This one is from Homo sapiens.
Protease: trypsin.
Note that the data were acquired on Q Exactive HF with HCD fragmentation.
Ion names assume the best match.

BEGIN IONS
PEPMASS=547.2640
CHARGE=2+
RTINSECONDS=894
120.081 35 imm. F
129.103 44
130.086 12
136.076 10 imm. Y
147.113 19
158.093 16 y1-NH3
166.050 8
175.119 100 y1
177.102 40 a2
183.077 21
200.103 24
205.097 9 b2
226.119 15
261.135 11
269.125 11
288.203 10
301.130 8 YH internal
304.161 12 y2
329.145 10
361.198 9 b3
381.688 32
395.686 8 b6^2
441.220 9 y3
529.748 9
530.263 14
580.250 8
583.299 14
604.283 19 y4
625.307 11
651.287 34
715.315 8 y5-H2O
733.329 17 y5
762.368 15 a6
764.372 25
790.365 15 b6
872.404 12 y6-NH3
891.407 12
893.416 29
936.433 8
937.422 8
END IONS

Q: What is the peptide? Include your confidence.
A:
1. GFREYHER [confident]

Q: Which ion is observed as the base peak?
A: The peak at m/z 175.119 comes from y1, that is, the last residue (R), charge 1+.

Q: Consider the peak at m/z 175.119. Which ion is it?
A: m/z 175.119 is due to y1, that is, the last residue (R), charge 1+.